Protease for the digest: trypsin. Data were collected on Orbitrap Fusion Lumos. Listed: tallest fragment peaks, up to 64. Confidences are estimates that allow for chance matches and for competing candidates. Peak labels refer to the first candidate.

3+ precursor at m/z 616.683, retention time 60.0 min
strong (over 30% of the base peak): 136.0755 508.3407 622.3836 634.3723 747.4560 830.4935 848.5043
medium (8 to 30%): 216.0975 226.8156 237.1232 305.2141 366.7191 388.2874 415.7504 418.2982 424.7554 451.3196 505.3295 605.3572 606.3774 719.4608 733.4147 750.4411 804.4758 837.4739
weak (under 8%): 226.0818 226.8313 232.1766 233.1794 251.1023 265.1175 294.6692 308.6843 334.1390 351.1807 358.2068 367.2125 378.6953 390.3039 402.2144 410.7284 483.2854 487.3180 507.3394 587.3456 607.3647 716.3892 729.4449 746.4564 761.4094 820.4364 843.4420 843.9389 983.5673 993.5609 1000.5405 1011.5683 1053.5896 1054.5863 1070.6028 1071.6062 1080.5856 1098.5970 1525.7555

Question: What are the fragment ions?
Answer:
- 451.3196: y1 +K[+304.2071]
- 508.3407: y2 +G
- 622.3836: y3 +N
- 750.4411: y4 +Q
- 837.4739: y5 +S
- 1000.5405: y6 +Y
- 418.2982: b1 +[+304.2071]-L
- 505.3295: b2 +S
- 634.3723: b3 +E
- 747.4560: b4 +I
- 848.5043: b5 +T
- 1011.5683: b6 +Y
- 1098.5970: b7 +S
- 605.3572: y3-17
- 733.4147: y4-17
- 367.2125: y4-17^2
- 410.7284: y5-17^2
- 487.3180: b2-18
- 729.4449: b4-18
- 830.4935: b5-18
- 993.5609: b6-18
- 1080.5856: b7-18
- 390.3039: a1
- 606.3774: a3
- 719.4608: a4
- 983.5673: a6
- 1070.6028: a7
- 216.0975: internal-SQ
- 237.1232: internal-TY-28
- 251.1023: internal-YS
- 265.1175: internal-TY
- 136.0755: immonium Y
- 305.2141: whole tag

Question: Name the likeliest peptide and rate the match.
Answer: [+304.2071]-LSEITYSQNGK[+304.2071] [firm, 99%]

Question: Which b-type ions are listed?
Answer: b1, b2, b3, b4, b5, b6 and b7.

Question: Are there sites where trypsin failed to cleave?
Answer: None.

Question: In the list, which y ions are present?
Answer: y1, y2, y3, y4, y5 and y6.

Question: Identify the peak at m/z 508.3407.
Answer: That's y2 at m/z 508.3407, in other words the last 2 residues (GK), charge 1+.